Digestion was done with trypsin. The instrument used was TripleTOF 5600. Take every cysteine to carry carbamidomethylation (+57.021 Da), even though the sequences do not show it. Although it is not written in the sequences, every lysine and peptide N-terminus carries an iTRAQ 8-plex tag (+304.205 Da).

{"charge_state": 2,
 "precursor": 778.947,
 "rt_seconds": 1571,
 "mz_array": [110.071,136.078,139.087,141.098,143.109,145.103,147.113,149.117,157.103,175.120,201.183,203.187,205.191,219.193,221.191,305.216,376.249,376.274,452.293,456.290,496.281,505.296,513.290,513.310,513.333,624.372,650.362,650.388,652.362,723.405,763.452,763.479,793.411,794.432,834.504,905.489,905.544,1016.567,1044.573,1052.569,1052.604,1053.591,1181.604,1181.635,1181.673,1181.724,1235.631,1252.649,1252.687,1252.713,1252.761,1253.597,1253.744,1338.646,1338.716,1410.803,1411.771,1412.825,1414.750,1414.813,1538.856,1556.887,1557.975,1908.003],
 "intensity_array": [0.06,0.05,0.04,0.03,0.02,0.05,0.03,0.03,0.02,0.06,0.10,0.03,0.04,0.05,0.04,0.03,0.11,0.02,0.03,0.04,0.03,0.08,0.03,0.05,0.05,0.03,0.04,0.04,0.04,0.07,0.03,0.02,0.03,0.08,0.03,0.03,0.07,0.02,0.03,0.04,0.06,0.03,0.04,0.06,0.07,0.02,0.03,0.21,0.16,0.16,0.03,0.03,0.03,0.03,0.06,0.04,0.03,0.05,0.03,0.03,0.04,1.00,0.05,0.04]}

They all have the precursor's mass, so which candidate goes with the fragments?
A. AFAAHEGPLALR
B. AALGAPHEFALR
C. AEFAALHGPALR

AEFAALHGPALR, candidate C.

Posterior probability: 0.99
Peak identities: 110.07 (H immonium), 175.12 (y1), 376.25 (b1), 456.29 (y4), 496.28 (y5-NH3), 505.30 (b2), 513.31 (y5), 624.37 (a3), 650.36 (y6), 652.36 (b3), 723.41 (b4), 763.45 (y7), 794.43 (b5), 834.50 (y8), 905.54 (y9), 1044.57 (b7), 1052.60 (y10), 1181.64 (y11), 1556.89 (prec)